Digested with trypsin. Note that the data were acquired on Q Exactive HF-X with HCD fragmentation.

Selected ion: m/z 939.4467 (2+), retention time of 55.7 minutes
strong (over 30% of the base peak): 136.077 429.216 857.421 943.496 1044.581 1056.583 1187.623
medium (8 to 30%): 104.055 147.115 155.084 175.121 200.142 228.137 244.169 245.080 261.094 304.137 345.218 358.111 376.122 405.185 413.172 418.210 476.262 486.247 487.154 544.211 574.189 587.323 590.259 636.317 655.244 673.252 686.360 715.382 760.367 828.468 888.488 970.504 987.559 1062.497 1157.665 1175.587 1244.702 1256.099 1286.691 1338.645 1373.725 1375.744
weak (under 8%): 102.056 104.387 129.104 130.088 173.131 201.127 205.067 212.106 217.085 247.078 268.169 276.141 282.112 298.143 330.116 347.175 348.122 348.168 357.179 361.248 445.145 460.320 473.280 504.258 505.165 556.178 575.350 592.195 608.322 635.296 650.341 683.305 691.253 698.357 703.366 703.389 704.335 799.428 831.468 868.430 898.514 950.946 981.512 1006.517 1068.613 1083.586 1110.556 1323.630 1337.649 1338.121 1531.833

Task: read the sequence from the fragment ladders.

Precursor m/z = 939.4467, charge = 2+, neutral mass = 1876.879 Da.

y ladder as read from the C-terminus, with water plus a proton (19.018) as the base:
y1 147.115: +128.097 = K
y2 244.169: +97.054 = P
y3 345.218: +101.049 = T
y ion 473.280: +128.062 = a gap that may be Q, or A + G (this step gives no order)
y ion 587.323: +114.043 = N
y ion 715.382: +128.059 = Q
y ion 828.468: +113.086 = L/I
y ion 943.496: +115.028 = D
y ion 1056.583: +113.087 = L/I
y ion 1187.623: +131.040 = M
y ion 1286.691: +99.068 = V
y ion 1373.725: +87.034 = S
Step from the last y ion to MH+: 504.16 = an unread stretch

b-ion series, N-terminus onward, starting at 1.007 (a proton):
b2 245.080: +244.073 = a gap that may be D + E, or M(+15.99) + P (this step gives no order)
b3 376.122: +131.042 = M
b4 505.165: +129.043 = E
b5 592.195: +87.030 = S

These steps get as far as {244.073}MESVMLDLQN{128.062}TPK, leaving the gaps open. Each L may be isoleucine.

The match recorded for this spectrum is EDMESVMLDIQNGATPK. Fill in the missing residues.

244.073: ED, 244.070 by calculation
128.062: GA, 128.059 by calculation
Peptide mass: 1876.855 Da (calculated).

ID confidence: confident, 99%
Identified fragments: y1 = 147.115; y2 = 244.169; y3 = 345.218; y5 = 473.280; y6 = 587.323; y7 = 715.382; y8 = 828.468; y9 = 943.496; y10 = 1056.583; y11 = 1187.623; y12 = 1286.691; y13 = 1373.725; b2 = 245.080; b3 = 376.122; b4 = 505.165; b5 = 592.195; y1-H2O = 129.104; y1-NH3 = 130.088; y7-NH3 = 698.357; b3-H2O = 358.111; b4-H2O = 487.154; b5-H2O = 574.189; b6-H2O = 673.252; a1 = 102.056; a2 = 217.085; internal-DIQ = 357.179; imm(M) = 104.055
Further peaks fit a co-eluting peptide: SIM(ox)GVMSLGVGQGADVTIK (2+), giving b2 = 201.127; y3 = 361.248; b4 = 405.185; y4 = 460.320; b5 = 504.258; y5 = 575.350; b6 = 635.296; y8 = 831.468; y9 = 888.488; y10 = 987.559; y11 = 1044.581; y12 = 1157.665; y13 = 1244.702; y14 = 1375.744; y16 = 1531.833